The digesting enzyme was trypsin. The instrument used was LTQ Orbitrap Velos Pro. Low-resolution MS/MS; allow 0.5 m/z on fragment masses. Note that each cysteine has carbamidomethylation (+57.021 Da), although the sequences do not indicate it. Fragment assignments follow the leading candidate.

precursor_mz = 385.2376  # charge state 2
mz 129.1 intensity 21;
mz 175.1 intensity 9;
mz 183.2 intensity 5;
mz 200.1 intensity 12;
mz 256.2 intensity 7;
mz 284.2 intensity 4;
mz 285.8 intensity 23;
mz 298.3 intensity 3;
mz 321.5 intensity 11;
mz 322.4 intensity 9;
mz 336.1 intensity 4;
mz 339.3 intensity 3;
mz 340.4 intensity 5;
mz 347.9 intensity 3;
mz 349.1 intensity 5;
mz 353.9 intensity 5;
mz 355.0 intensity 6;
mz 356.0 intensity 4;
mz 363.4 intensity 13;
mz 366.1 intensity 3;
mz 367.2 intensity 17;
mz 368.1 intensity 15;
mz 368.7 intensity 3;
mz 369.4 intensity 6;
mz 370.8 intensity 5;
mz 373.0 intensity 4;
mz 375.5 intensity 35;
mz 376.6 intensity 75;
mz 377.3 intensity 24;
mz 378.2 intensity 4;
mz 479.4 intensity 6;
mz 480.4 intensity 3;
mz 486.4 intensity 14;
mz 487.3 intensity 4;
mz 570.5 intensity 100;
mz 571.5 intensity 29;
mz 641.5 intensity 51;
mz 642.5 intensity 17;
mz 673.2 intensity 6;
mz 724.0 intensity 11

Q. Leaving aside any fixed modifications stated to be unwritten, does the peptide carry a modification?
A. None.

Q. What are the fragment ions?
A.
- y1, 175.1
- b2-NH3, 183.2
- b2, 200.1
- y5(2+), 285.8
- y6(2+), 321.5
- precursor-H2O(2+), 376.6
- y5, 570.5
- y5 13C, 571.5
- y6, 641.5
- y6 13C, 642.5

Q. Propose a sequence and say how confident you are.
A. KAPALNR (0.90)

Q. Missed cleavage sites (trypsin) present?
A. Yes; the enzyme missed 1, after K1.

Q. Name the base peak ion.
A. m/z 570.5 represents y5, namely the last 5 residues (PALNR), charge 1+.

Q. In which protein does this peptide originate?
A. Small ribosomal subunit protein uS12 (rpsL, Q8VMU2, Mycoplasma mycoides), residues 20 to 26.